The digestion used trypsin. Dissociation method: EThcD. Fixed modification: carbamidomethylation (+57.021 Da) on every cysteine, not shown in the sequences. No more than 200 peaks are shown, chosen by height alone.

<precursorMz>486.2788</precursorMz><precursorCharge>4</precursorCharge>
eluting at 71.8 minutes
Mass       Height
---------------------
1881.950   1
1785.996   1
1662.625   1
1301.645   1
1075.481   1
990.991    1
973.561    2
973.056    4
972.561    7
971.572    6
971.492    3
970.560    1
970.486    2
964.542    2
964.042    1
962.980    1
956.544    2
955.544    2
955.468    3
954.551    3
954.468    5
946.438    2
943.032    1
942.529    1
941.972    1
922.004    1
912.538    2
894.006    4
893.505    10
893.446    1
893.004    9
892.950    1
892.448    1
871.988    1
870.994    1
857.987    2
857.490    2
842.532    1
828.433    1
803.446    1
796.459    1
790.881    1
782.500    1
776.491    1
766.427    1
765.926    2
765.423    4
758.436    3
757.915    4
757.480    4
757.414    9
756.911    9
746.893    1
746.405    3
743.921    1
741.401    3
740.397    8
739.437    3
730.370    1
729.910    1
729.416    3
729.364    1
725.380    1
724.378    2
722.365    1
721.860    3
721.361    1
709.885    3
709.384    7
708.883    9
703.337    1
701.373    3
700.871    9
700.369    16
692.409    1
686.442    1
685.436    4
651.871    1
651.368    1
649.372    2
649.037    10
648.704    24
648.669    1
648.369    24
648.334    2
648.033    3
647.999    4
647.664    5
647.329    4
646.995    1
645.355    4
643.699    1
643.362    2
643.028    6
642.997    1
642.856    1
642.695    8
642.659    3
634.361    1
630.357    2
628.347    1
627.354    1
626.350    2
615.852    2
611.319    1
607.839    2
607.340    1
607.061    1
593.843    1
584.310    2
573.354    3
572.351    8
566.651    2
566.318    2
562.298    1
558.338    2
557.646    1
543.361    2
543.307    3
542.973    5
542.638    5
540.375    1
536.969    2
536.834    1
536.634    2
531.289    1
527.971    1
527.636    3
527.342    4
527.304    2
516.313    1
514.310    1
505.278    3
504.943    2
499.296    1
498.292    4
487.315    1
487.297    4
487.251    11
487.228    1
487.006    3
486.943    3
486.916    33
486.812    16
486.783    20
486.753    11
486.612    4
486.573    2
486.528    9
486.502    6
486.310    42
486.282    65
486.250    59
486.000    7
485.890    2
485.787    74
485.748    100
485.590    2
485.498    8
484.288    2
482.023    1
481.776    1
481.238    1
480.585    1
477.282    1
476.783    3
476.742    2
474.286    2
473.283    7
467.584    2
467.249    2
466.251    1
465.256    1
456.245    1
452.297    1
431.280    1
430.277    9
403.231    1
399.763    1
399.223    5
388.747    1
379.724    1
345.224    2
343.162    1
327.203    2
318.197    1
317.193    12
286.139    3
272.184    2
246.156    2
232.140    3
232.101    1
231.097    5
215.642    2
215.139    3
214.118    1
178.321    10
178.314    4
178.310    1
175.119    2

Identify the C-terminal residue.
Arginine (R).

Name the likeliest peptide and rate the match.
1. LAHLRPAEPIDADLIAAR, high

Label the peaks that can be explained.
m/z 175.119: y1
m/z 246.156: y2
m/z 317.193: y3
m/z 430.277: y4
m/z 543.361: y5
m/z 272.184: y5++
m/z 527.342: z5
m/z 828.433: z8
m/z 584.310: z11++
m/z 746.405: z14++
m/z 607.340: b11++
m/z 700.369: b13++
m/z 467.249: b13+++
m/z 756.911: b14++
m/z 504.943: b14+++
m/z 542.638: b15+++
m/z 566.318: b16+++
m/z 452.297: c4
m/z 776.491: c7
m/z 388.747: c7++
m/z 558.338: c10++
m/z 615.852: c11++
m/z 651.368: c12++
m/z 708.883: c13++
m/z 765.423: c14++
m/z 857.490: c16++
m/z 893.004: c17++
m/z 942.529: z9+H
m/z 481.776: prec-H2O++++
m/z 482.023: prec-NH3++++
m/z 648.033: prec+++
m/z 318.197: y3 isotope
m/z 431.280: y4 isotope
m/z 467.584: b13+++ isotope
m/z 505.278: b14+++ isotope
m/z 542.973: b15+++ isotope
m/z 543.307: b15+++ 2nd isotope
m/z 566.651: b16+++ isotope
m/z 607.839: b11++ isotope
m/z 651.871: c12++ isotope
m/z 700.871: b13++ isotope
m/z 701.373: b13++ 2nd isotope
m/z 709.384: c13++ isotope
m/z 709.885: c13++ 2nd isotope
m/z 757.414: b14++ isotope
m/z 757.915: b14++ 2nd isotope
m/z 765.926: c14++ isotope
m/z 766.427: c14++ 2nd isotope
m/z 857.987: c16++ isotope
m/z 893.505: c17++ isotope
m/z 894.006: c17++ 2nd isotope
Probably mixed in: GDLLVQLGR, 2+, precursor 485.79. Ions: y2 232.140, b3 286.139, y3 345.224, b4 399.223, y4 473.283, b5 498.292, y5 572.351, b6 626.350, y6 685.436, b7 739.437, b8 796.459